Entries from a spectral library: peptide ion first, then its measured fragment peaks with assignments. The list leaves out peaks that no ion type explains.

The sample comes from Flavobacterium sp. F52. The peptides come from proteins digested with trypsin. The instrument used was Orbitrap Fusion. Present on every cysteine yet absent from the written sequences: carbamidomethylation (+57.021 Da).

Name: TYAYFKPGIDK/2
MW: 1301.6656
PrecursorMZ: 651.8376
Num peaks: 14
237.126 36 a(2)
265.120 19 b(2)
336.159 17 b(3)
396.261 7 internal KPGI
432.249 6 y(4)
499.220 8 b(4)
511.280 11 y(5)-H2O
519.784 29 y(9)²⁺
529.297 100 y(5)
601.313 24 y(10)²⁺
657.391 30 y(6)
804.459 41 y(7)
967.521 24 y(8)
1038.559 51 y(9)
Confidence: 99%

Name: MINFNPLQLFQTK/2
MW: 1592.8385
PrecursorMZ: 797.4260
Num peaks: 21
217.139 8 a(2)
245.136 17 b(2)
359.174 53 b(3)
376.163 8 internal NFN
376.216 9 y(3)
478.244 6 a(4)
506.239 12 b(4)
523.285 20 y(4)
603.253 6 b(5)-NH3
620.288 13 b(5)
636.370 14 y(5)
666.853 8 y(11)-NH3²⁺
675.359 8 y(11)²⁺
717.351 5 b(6)
764.427 22 y(6)
788.428 5 precursor-H2O²⁺
788.919 9 precursor-NH3²⁺
877.519 5 y(7)
974.564 100 y(8)
1088.608 23 y(9)
1349.714 7 y(11)
Confidence: 99%

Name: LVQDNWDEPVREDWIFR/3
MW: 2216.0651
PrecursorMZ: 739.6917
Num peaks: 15
341.218 16 b(3)
609.321 30 y(9)²⁺
668.976 95 y(15)³⁺
673.840 17 y(10)²⁺
731.361 17 y(11)²⁺
734.017 50 precursor-NH3³⁺
741.344 10 b(12)²⁺
824.391 11 y(12)²⁺
872.401 8 y(13)-H2O²⁺
881.413 11 y(13)²⁺
881.922 21 y(13)²⁺ isotope
938.928 44 y(14)²⁺
994.444 18 y(15)-NH3²⁺
1002.960 100 y(15)²⁺
1003.519 12 y(7)-H2O
Confidence: 99%